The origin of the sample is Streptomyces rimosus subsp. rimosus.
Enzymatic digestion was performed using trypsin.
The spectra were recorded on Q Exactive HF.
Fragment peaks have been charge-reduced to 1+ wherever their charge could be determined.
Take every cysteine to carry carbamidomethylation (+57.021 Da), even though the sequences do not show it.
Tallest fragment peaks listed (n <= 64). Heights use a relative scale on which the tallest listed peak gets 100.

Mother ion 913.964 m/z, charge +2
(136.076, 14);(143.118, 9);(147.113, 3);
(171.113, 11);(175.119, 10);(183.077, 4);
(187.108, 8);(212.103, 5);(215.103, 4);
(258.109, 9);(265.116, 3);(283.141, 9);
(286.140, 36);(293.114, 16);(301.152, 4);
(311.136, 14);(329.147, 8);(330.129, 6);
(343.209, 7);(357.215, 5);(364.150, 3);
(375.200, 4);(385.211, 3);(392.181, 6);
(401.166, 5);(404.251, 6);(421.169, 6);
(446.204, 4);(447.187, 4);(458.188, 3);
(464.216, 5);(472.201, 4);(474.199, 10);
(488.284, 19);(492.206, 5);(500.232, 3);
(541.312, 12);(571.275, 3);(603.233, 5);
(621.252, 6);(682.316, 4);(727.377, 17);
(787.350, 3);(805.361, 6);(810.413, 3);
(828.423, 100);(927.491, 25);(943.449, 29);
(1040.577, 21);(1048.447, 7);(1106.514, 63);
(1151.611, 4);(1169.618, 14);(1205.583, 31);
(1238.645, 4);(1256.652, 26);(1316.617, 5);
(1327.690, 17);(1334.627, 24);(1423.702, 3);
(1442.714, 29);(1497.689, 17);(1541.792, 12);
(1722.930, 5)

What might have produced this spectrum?
1. GLDVDASELVTGEHSGLK: confident

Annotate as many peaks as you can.
mz,ion
143.118,a2+
147.113,y1+
171.113,b2+
187.108,internal DV-CO
215.103,internal DV
286.140,b3+
330.129,internal DVD
357.215,a4+
385.211,b4+
401.166,internal DVDA
404.251,y4+
500.232,b5+
541.312,y5+
571.275,b6+
727.377,y7+
787.350,b8+
810.413,y8-H2O+
828.423,y8+
927.491,y9+
1040.577,y10+
1151.611,y11-H2O+
1169.618,y11+
1238.645,y12-H2O+
1256.652,y12+
1327.690,y13+
1442.714,y14+
1541.792,y15+